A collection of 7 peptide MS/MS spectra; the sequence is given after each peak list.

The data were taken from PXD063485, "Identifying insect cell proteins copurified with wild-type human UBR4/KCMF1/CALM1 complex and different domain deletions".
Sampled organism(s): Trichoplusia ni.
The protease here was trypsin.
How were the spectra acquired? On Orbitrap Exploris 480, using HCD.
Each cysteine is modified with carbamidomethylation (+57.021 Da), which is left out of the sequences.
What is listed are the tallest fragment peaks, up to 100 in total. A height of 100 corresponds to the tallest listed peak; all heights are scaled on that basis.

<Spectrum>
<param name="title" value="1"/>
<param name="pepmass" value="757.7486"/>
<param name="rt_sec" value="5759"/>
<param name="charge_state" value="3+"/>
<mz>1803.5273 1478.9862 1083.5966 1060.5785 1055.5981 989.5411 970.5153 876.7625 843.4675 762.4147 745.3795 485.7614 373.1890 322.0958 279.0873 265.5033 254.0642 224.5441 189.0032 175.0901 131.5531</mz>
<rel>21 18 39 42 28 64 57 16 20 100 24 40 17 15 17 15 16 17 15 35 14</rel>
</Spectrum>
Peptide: AMLERLQQIQAGGLPNGLSFK
Reliability: 90%
Elemental formula: C100H167N29O29S
Calculated mass: 2270.2205 Da
Bonds covered: 5 of 20
Taxon: Trichoplusia ni
Order not shown by the fragments: A1-Q8, G12-L14, P15-K21
What each peak is: {"y7": 762.41, "y10": 989.54, "b8": 970.52, "y11": 1060.58, "b8(2+)": 485.76, "b9": 1083.60, "a2": 175.09, "a9": 1055.60}

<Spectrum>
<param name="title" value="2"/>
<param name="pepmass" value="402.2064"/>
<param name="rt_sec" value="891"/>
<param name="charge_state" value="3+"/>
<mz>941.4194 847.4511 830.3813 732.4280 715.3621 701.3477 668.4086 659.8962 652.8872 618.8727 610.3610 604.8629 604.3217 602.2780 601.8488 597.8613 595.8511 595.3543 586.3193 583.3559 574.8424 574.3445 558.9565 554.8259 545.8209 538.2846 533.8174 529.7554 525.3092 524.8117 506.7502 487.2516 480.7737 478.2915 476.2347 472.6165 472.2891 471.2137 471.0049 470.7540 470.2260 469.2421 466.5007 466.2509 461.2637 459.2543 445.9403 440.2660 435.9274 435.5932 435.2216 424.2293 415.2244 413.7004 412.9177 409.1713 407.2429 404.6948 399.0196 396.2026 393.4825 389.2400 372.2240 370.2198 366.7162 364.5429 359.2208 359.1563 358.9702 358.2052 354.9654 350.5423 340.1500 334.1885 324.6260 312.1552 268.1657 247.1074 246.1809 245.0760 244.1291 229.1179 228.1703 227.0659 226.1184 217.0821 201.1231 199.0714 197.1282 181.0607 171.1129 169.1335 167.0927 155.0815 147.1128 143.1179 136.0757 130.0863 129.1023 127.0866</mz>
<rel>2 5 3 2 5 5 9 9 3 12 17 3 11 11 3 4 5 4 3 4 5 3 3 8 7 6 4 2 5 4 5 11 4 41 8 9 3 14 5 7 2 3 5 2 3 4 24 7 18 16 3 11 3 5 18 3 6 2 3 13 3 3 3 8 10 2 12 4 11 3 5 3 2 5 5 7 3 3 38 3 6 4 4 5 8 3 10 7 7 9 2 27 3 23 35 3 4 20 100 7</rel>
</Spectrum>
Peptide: EDIDKKDDVK
Reliability: 99%
Elemental formula: C50H85N13O21
Calculated mass: 1203.5983 Da
Bonds covered: 7 of 9
Taxon: Trichoplusia ni
Order not shown by the fragments: none
What each peak is: {"y1-H2O": 129.10, "y2": 246.18, "y1": 147.11, "y1-NH3": 130.09, "b8-H2O(2+)": 471.21, "prec-H2O(3+)": 396.20, "y7(2+)": 424.23, "internal-DKKD": 487.25, "y6(2+)": 366.72, "y4": 476.23, "y9(2+)": 538.28, "b7-H2O(2+)": 413.70, "b2-H2O": 227.07, "y7": 847.45, "internal-KDD": 359.16, "y8(2+)": 480.77, "y2-H2O": 228.17, "y7-H2O(2+)": 415.22, "internal-DKK": 372.22, "y5-H2O": 586.32, "b2": 245.08, "a2": 217.08, "y6-NH3(2+)": 358.21, "b3-H2O": 340.15, "b8-H2O": 941.42, "b9(2+)": 529.76, "y6": 732.43}

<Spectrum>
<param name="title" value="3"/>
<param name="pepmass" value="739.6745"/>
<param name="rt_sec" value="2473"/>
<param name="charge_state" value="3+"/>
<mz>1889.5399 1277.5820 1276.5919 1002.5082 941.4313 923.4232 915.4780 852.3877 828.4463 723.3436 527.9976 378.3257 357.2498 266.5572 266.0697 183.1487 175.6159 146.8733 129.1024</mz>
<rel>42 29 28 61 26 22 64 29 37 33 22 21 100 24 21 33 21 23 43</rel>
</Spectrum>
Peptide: ENKPASNEANCSSDNLEPIK
Reliability: 90%
Elemental formula: C89H145N27O37S
Calculated mass: 2216.0015 Da
Bonds covered: 6 of 19
Order not shown by the fragments: E1-K3, P4-A9, N10-C11, D14-E17, P18-K20
What each peak is: {"y3": 357.25, "y8": 915.48, "y9": 1002.51, "y1-H2O": 129.10, "y7": 828.45, "b7-H2O": 723.34, "b8-H2O": 852.39, "y11": 1276.59, "b9": 941.43, "y17(2+)": 923.42}

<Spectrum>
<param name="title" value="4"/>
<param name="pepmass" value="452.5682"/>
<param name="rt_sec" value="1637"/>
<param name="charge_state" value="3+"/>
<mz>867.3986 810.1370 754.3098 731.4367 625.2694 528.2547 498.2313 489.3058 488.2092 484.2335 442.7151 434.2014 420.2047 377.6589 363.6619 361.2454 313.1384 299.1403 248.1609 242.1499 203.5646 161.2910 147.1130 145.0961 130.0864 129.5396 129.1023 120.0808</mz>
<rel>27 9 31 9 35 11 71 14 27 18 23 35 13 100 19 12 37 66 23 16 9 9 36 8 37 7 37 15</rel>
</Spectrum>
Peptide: SREDHEIQITK
Reliability: 99%
Elemental formula: C56H94N18O21
Calculated mass: 1354.6841 Da
Bonds covered: 7 of 10
Taxon: Trichoplusia ni
Order not shown by the fragments: S1-D4
What each peak is: {"b6(2+)": 377.66, "b8(2+)": 498.23, "y1-NH3": 130.09, "y1-H2O": 129.10, "b5(2+)": 313.14, "y1": 147.11, "b5": 625.27, "b7(2+)": 434.20, "b6": 754.31, "b7": 867.40, "b4": 488.21, "y2": 248.16, "internal-IQ": 242.15, "y4": 489.31, "y3": 361.25, "y6": 731.44}

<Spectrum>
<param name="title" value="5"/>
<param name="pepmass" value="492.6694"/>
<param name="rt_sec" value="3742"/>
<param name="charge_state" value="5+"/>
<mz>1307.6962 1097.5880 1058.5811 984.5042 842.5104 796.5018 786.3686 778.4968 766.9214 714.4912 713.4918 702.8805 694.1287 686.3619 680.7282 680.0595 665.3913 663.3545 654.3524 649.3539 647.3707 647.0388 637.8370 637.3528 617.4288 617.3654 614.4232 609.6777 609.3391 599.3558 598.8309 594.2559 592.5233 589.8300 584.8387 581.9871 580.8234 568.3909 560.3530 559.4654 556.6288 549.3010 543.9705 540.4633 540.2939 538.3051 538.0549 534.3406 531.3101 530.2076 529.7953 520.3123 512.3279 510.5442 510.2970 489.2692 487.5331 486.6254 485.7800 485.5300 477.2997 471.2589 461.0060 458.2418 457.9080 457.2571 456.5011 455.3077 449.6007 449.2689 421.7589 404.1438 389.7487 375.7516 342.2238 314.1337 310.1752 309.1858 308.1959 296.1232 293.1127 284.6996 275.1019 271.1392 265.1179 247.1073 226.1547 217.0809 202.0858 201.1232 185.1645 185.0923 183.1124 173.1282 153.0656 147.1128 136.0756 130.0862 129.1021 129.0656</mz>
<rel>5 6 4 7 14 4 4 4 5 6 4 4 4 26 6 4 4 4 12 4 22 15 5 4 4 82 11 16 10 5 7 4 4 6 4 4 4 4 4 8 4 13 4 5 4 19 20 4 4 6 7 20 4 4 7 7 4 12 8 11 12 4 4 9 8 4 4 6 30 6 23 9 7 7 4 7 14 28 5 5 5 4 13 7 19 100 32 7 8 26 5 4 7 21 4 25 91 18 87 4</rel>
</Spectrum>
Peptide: EYEVIGRKLPSESEPKPPLYK
Reliability: 99%
Elemental formula: C113H179N27O34
Calculated mass: 2458.3108 Da
Bonds covered: 13 of 20
Taxon: Trichoplusia ni
Order not shown by the fragments: E1-Y2, G6-R7, K8-L9, S11-E12, S13-E14, P15-K16, P18-L19
What each peak is: {"imm Y": 136.08, "y1-H2O": 129.10, "y5": 617.37, "y5(2+)": 309.19, "y12(2+)": 686.36, "y1": 147.11, "y7(2+)": 421.76, "y17(3+) isotope": 647.37, "y4": 520.31, "y14(3+)": 538.31, "a2": 265.12, "y1-NH3": 130.09, "y16(3+) isotope": 609.68, "y17(3+)": 647.04, "y7": 842.51, "y2": 310.18, "b2-H2O": 275.10, "y16(3+)": 609.34, "b3-H2O": 404.14, "y12(3+) isotope": 458.24, "y12(3+)": 457.91, "prec-NH3(5+)": 489.27, "y9(2+)": 529.80, "internal-PSE": 314.13, "internal-PSESE": 530.21, "internal-IGRK": 455.31, "internal-PPL": 308.20, "internal-PSE-H2O": 296.12, "b2": 293.11, "y11(2+)": 637.84, "y18(3+)": 680.06, "internal-PPLY": 471.26, "internal-GRK": 342.22, "y9": 1058.58}

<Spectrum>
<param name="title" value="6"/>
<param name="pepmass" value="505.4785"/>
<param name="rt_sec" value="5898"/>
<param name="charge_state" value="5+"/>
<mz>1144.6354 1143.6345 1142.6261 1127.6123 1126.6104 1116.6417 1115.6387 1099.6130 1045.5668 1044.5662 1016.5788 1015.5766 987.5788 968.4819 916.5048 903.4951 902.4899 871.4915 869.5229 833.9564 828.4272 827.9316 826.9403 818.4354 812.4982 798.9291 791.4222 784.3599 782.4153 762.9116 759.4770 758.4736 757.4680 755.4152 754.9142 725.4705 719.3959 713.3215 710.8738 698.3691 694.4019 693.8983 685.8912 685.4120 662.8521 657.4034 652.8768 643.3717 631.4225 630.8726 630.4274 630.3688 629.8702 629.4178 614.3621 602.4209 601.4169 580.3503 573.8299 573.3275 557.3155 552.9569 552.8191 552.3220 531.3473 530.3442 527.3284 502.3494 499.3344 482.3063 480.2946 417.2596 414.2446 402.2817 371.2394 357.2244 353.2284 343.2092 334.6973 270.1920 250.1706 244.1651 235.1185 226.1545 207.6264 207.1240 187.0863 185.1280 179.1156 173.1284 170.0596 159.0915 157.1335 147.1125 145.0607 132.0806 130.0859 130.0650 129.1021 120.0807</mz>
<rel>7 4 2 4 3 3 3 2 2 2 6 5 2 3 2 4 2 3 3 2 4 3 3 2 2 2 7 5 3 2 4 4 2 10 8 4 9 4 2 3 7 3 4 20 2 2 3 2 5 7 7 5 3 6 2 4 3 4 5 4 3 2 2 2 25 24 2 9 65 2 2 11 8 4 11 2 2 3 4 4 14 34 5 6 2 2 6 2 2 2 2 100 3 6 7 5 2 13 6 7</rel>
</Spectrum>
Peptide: GSLRISALAPHLSYDAWWPVRK
Reliability: 99%
Elemental formula: C118H179N33O29
Calculated mass: 2522.3546 Da
Bonds covered: 11 of 21
Taxon: Trichoplusia ni
Order not shown by the fragments: G1-S2, L3-R4, A7-A9, P10-H11, L12-D15, V20-R21
What each peak is: {"imm W": 159.09, "y4": 499.33, "y4(2+)": 250.17, "b4": 414.24, "b15(2+)": 791.42, "b2": 145.06, "y1": 147.11, "y1-H2O": 129.10, "internal-PH": 235.12, "y5-NH3(2+)": 334.70, "internal-PHLSYD": 713.32, "y3": 402.28, "y13(2+) isotope": 828.43, "internal-LR": 270.19, "b9": 869.52, "internal-AL-CO": 157.13, "y13(2+)": 827.93, "y6": 871.49, "b15-H2O(2+)": 782.42, "b16(2+)": 826.94, "b5": 527.33, "y1-NH3": 130.09, "internal-AL": 185.13, "y4-NH3": 482.31, "b4(2+)": 207.63, "b11(2+) isotope": 552.82, "internal-PVR": 353.23, "b6": 614.36, "b16-NH3(2+)": 818.44, "internal-SLR": 357.22, "internal-PH-CO": 207.12, "b13-H2O(2+)": 643.37, "y11(2+)": 710.87, "b11(2+)": 552.32}

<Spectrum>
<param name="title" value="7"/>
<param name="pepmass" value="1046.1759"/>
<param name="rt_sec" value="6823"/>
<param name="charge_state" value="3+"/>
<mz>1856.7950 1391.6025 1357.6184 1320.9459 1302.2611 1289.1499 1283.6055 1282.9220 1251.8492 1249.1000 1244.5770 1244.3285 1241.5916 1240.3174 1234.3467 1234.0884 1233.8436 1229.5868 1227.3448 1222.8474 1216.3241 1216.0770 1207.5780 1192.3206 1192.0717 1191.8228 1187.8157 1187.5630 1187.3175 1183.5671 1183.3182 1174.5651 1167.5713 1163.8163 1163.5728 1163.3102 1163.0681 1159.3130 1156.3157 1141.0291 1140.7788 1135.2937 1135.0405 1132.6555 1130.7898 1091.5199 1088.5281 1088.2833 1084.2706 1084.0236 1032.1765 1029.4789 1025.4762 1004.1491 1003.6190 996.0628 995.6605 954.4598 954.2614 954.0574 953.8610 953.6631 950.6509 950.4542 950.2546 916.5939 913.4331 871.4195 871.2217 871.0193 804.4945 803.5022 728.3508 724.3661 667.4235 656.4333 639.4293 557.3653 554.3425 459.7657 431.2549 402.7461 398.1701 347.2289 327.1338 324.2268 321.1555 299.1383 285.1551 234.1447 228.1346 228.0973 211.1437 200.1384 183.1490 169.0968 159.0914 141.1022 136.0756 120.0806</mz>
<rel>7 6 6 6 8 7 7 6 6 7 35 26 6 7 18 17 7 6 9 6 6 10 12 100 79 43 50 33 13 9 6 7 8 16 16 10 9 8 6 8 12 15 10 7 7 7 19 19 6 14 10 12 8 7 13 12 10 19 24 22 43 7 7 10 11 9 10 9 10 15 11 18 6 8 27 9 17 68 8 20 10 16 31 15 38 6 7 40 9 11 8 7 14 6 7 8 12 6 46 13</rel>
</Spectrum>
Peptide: YYAVNIPLRDGM(ox)DDDSYESIFVPIISK
Reliability: 90%
Elemental formula: C142H214N32O46S
Calculated mass: 3135.5111 Da
Bonds covered: 11 of 26
Order not shown by the fragments: V4-I6, P7-Y17, P23-I24, S26-K27
What each peak is: {"y5": 557.37, "imm Y": 136.08, "a2": 299.14, "b2": 327.13, "b3": 398.17, "y7": 803.50, "y3": 347.23, "imm F": 120.08, "y9": 1003.62, "y2": 234.14, "y6": 656.43, "internal-AVN": 285.16, "y8": 916.59, "b6": 724.37, "y10": 1132.66, "internal-IPL": 324.23}